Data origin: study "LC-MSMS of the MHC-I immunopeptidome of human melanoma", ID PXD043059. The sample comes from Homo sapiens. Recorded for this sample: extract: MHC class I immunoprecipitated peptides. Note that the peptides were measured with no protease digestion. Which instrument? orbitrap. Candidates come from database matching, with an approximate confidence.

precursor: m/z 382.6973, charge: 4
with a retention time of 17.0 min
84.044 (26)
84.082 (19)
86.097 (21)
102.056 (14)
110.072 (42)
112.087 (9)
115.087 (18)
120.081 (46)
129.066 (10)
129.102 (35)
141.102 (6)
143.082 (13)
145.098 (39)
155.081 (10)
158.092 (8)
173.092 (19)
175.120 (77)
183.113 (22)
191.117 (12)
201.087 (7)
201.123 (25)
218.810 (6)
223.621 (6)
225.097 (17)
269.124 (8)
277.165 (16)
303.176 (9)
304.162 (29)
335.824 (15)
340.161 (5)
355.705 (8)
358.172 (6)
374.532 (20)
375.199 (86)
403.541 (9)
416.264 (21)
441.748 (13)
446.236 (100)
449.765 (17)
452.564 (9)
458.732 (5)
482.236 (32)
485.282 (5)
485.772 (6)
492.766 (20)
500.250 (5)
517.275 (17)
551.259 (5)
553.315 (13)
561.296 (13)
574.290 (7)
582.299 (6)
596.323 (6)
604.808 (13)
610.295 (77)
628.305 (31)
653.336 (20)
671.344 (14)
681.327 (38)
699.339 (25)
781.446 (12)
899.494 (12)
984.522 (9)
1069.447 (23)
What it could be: {"TAFSHSSEKHIQR": "99%"}
PTMs: none
Elemental formula: C65H102N22O21
Calculated monoisotopic mass: 1526.7590 Da
Observed mass: 1526.760 Da
Fragment matches: 175.120 = y1; 303.176 = y2; 416.264 = y3; 553.315 = y4; 277.165 = y4++; 984.522 = y8; 492.766 = y8++; 561.296 = y9++; 374.532 = y9+++; 604.808 = y10++; 403.541 = y10+++; 452.564 = y11+++; 173.092 = b2; 158.092 = y1-NH3; 155.081 = b2-H2O; 145.098 = a2; 482.236 = SEKH internal; 84.044 = imm. E-H2O; 84.082 = imm. K-NH3; 86.097 = imm. L/I; 102.056 = imm. E; 110.072 = imm. H; 112.087 = imm. R-NH3; 120.081 = imm. F